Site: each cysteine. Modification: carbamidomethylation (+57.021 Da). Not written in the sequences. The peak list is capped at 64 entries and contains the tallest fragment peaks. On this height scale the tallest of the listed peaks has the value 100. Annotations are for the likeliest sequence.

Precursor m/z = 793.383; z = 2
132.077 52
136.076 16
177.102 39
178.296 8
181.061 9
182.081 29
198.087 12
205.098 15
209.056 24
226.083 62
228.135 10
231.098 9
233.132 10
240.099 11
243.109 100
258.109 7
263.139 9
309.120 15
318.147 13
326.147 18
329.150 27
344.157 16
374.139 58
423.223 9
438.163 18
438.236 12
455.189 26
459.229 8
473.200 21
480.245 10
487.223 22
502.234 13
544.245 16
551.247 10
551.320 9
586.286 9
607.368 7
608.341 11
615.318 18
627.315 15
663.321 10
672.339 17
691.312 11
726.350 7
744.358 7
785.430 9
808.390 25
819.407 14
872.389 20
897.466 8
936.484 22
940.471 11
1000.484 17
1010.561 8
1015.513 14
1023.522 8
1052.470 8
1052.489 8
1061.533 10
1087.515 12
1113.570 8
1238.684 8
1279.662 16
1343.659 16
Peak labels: immonium Y = 136.076, y1 = 182.081, b2-NH3 = 226.083, b2 = 243.109, int M[Oxidation]IG = 318.147, b3-H2O = 326.147, y2 = 329.150, b3 = 344.157, int PEM[Oxidation] = 374.139, b4-H2O = 455.189, b4 = 473.200, int PEM[Oxidation]I = 487.223, int KPEM[Oxidation] = 502.234, int PEM[Oxidation]IG = 544.245, b5 = 586.286, y11-H2O++ = 663.321, y11++ = 672.339, int PEM[Oxidation]IGF = 691.312, y7-CH4SO = 808.390, y7 = 872.389, y8-CH4SO = 936.484, b8 = 940.471, y8 = 1000.484, b9 = 1087.515, y9 = 1113.570, y11-CH4SO = 1279.662, y11 = 1343.659
Potential peptides:
* NQTEIKPEM[Oxidation]IGFY - 0.99
PTMs: oxidation on M9
Molecular formula: C71H108N16O23S
Calculated mass: 1584.7494 Da
Explained intensity: 57%
Species: Caenorhabditis elegans
Stretches of unproven order: N1-Q2, P7-E8, I10-G11

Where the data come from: The biological material was derived from Caenorhabditis elegans. The sample: strain: syp-4::ha(ie29); gfp::cosa-1(meIs8); genotype: HA-tagged SYP-4, GFP-tagged COSA-1; material: meiotic nuclei from germline; time: young adult (48 hours after L1); medium: peptone-enriched nematode growth medium with E. coli OP50; treatment: bait: anti-HA antibody (SYP-4::HA); extract: anti-HA immunoprecipitation, in-gel digestion. The protease here was chymotrypsin.